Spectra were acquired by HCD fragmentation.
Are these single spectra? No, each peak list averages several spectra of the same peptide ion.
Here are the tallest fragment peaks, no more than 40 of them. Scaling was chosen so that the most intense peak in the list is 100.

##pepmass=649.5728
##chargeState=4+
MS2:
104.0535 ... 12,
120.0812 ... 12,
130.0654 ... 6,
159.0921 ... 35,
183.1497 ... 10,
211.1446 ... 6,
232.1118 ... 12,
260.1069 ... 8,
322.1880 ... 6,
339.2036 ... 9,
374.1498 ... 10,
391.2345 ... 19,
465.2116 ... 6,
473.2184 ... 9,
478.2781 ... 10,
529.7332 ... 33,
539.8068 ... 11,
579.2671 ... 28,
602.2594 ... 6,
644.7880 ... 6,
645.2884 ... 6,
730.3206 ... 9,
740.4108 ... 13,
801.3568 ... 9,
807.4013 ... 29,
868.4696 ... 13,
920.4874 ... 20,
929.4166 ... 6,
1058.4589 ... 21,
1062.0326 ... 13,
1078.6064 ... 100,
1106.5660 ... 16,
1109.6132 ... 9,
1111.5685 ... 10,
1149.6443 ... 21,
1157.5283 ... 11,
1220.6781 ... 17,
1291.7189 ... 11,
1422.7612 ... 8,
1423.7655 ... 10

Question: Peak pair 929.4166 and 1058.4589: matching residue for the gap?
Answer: Observed 129.0423, residue mass 129.0426, matched to glutamate (E).

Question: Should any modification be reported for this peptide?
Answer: Yes, it is modified: carbamidomethylation on C1 and oxidation on M11.

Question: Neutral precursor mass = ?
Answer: Using (m/z − 1.00728) × 4, the mass is 2594.262 Da.

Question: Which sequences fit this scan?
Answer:
1) C(cam)VNVEQAQEVM(ox)AAAPLQYVGVFR - 0.99

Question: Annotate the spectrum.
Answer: y9 at 1078.6064 | y10 at 1149.6443 | b9 at 1058.4589 | y11 at 1220.6781 | y19(2+) at 1062.0326 | y6 at 740.4108 | y7 at 868.4696 | immonium M at 104.0535 | immonium F at 120.0812 | a2 at 232.1118 | y12 at 1291.7189 | b10 at 1157.5283 | y9(2+) at 539.8068 | y4 at 478.2781 | b3 at 374.1498 | int(PL-CO) at 183.1497 | y20(2+) at 1111.5685 | b4 at 473.2184 | int(PLQ) at 339.2036 | b6 at 730.3206 | b7 at 801.3568 | b2 at 260.1069 | b5 at 602.2594 | y2 at 322.1880 | b8 at 929.4166 | int(PL) at 211.1446

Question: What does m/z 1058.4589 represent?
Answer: mz=1058.4589; ion=b9; description=the first 9 residues (CVNVEQAQE), charge 1+

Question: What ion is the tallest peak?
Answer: m/z: 1078.6064 | Ion: y9 | Description: the last 9 residues (PLQYVGVFR), charge 1+

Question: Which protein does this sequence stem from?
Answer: Tryptophan biosynthesis protein TrpCF (trpC, P00909), residues 291 to 313.